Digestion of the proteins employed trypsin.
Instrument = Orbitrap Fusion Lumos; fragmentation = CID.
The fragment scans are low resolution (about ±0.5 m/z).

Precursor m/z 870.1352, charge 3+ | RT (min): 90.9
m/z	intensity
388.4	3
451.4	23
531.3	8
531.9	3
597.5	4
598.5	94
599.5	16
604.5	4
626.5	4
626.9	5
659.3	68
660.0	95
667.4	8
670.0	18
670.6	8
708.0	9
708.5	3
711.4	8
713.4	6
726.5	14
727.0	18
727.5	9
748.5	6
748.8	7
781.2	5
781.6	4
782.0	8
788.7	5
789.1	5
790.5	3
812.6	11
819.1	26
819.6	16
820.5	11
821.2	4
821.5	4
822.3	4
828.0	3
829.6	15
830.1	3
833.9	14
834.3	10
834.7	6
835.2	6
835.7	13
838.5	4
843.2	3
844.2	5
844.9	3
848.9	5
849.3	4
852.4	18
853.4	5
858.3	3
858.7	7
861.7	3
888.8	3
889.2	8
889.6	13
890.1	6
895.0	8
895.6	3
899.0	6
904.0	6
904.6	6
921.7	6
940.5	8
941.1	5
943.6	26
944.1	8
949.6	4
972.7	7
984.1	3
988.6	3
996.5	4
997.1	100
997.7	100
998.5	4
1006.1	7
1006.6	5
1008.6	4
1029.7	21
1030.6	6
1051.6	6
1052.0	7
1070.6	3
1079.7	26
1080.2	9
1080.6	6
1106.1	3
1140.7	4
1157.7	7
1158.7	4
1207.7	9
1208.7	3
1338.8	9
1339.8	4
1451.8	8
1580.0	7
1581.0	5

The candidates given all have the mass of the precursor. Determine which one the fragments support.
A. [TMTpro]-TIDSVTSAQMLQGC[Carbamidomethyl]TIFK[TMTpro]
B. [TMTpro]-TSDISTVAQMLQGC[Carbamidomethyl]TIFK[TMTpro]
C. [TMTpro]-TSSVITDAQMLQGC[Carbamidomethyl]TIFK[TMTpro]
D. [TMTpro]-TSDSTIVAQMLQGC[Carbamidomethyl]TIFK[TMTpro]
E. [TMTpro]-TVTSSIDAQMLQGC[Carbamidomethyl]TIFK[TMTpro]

A

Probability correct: 0.99
Ion assignments: 451.4: y1, 598.5: y2, 599.5: y2 13C, 604.5: b9++, 670.0: b10++, 711.4: y3, 726.5: b11++, 790.5: b12++, 812.6: y4, 819.1: b13++, 835.7: y12-H2O++, 895.0: y13++, 899.0: b14++, 921.7: b6, 949.6: b15++, 972.7: y5, 997.1: b16-H2O++, 1006.1: b16++, 1008.6: b7, 1029.7: y6, 1030.6: y6 13C, 1079.7: b8, 1157.7: y7, 1158.7: y7 13C, 1207.7: b9, 1208.7: b9 13C, 1338.8: b10, 1339.8: b10 13C, 1451.8: b11, 1580.0: b12, 1581.0: b12 13C